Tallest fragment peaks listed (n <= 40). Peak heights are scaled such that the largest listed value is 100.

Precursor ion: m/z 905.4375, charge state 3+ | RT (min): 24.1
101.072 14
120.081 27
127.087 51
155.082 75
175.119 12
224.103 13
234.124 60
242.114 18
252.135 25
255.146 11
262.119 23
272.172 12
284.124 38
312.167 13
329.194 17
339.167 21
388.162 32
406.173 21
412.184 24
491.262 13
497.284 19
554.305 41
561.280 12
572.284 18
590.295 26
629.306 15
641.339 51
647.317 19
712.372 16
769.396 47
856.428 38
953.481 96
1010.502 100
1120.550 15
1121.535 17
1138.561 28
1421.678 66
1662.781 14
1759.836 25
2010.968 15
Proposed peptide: (+57.02)-GFSGLQGPPGPPGSPGEQGPSGASGPAGPR
Posterior probability: 0.60
Annotated peaks: 101.07 -> immonium Q, 120.08 -> immonium F, 127.09 -> int. GP-CO, 155.08 -> int. GP, 175.12 -> y1, 224.10 -> int. PGS-H2O, 234.12 -> a2, 242.11 -> int. PGS, 252.14 -> int. GPP, 255.15 -> y2-NH3, 262.12 -> b2, 272.17 -> y2, 284.12 -> int. PGE, 312.17 -> y3-NH3, 329.19 -> y3, 339.17 -> int. PPGS, 388.16 -> b4-H2O, 406.17 -> b4, 412.18 -> int. PGEQ, 497.28 -> y5, 554.31 -> y6, 629.31 -> b6-H2O, 641.34 -> y7, 647.32 -> b6, 712.37 -> y8, 769.40 -> y9, 856.43 -> y10, 953.48 -> y11, 1010.50 -> y12, 1120.55 -> y13-H2O, 1121.54 -> y13-NH3, 1138.56 -> y13, 1421.68 -> y16, 1662.78 -> y19, 1759.84 -> y20, 2010.97 -> y23

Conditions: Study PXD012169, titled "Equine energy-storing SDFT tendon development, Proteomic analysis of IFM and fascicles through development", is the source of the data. Origin (species): Equus caballus. The sample: material: superficial digital flexor tendon fascicles; time: 1-2 years. The peptides result from digestion with trypsin. Acquired on Q Exactive.